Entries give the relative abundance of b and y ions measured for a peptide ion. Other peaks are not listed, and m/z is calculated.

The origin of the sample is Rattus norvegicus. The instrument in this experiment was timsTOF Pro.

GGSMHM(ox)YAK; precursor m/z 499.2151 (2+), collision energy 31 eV
<peaks>
381.213, 82.8 y3;
470.182, 84.9 b5;
528.249, 100.0 y4;
617.217, 21.2 b6;
665.308, 55.6 y5;
780.280, 79.8 b7;
796.348, 69.7 y6;
851.317, 51.5 b8;
883.380, 66.7 y7
</peaks>

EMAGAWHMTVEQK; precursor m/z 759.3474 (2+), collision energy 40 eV
<peaks>
332.127, 100.0 b3;
389.149, 32.6 b4;
404.214, 79.8 y3;
460.186, 75.3 b5;
604.330, 56.2 y5;
646.265, 56.2 b6;
735.371, 22.5 y6;
872.429, 64.1 y7;
914.365, 36.0 b8;
1015.412, 10.1 b9;
1058.509, 85.4 y8;
1114.481, 52.8 b10;
1186.567, 10.1 y10;
1243.523, 40.5 b11;
1257.604, 33.7 y11;
1371.582, 47.2 b12
</peaks>

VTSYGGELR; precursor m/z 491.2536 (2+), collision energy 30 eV
<peaks>
201.123, 7.6 b2;
288.203, 10.0 y2;
417.246, 9.3 y3;
451.219, 5.7 b4;
474.267, 7.5 y4;
531.289, 69.2 y5;
694.352, 30.4 y6;
781.384, 100.0 y7;
882.432, 35.9 y8
</peaks>